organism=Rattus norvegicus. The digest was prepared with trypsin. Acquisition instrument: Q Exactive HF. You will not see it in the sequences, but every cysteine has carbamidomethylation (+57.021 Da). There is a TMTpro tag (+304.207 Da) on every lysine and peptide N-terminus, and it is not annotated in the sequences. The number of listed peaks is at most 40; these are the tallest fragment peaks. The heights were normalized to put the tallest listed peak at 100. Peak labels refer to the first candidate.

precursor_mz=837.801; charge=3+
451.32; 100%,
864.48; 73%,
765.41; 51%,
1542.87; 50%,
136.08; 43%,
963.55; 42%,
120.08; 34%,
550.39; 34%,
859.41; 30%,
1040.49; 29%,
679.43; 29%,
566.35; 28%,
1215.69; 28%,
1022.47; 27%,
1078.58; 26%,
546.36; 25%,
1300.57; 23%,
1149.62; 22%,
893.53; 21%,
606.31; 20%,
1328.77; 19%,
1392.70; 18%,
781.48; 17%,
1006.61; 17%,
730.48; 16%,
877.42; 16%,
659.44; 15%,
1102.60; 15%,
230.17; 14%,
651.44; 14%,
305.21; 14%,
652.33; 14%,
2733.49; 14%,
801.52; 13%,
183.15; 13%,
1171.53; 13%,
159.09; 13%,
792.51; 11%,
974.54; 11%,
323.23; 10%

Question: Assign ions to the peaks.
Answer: 305.21 -> cleaved tag | 451.32 -> y1 | 566.35 -> y2 | 652.33 -> b3 | 679.43 -> y3 | 765.41 -> b4 | 864.48 -> b5 | 893.53 -> y5 | 963.55 -> b6 | 1006.61 -> y6 | 1078.58 -> b7 | 1149.62 -> b8 | 1392.70 -> b11

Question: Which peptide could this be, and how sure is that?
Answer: MSEIVVDAEGGIIDVIDK 99%

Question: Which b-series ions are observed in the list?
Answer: b3, b4, b5, b6, b7, b8 and b11.

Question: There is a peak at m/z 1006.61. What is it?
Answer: Assignment for m/z 1006.61: y6, i.e. the last 6 residues (IDVIDK), charge 1+.

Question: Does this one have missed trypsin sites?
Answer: It has none.

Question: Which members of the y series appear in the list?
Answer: y1, y2, y3, y5 and y6.